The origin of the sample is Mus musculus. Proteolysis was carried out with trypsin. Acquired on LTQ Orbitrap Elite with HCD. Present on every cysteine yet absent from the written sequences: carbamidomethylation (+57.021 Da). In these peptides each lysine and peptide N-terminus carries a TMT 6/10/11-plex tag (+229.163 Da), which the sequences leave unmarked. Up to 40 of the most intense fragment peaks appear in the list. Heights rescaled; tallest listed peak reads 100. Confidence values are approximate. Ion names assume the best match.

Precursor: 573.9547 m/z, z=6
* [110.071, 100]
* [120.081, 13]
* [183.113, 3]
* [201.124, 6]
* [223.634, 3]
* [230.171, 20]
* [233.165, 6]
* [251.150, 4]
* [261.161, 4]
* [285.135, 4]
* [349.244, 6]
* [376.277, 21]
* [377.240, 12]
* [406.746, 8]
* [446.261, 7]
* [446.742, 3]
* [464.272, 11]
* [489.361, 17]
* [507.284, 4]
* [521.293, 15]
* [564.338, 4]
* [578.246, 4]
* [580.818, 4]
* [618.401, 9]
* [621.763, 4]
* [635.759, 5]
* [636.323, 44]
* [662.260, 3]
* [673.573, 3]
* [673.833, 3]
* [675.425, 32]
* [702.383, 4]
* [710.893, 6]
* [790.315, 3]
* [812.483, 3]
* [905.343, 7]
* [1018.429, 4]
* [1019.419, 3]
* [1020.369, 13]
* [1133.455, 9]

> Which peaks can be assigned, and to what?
{"110.071": "Imm-H", "120.081": "Imm-F", "230.171": "tag ion", "233.165": "FL-CO internal", "251.150": "LH internal", "261.161": "FL internal", "285.135": "HF internal", "349.244": "a1", "376.277": "y1", "377.240": "b1", "406.746": "y5++", "446.261": "b2-H2O", "464.272": "b2", "489.361": "y2", "507.284": "y7++", "521.293": "b3", "580.818": "y8++", "618.401": "y3", "636.323": "b4", "675.425": "y4", "702.383": "y10-NH3++", "710.893": "y10++", "812.483": "y5"}

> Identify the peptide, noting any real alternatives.
1. FSGDLDDQTCREDLHFLFSNHGEIK (99%)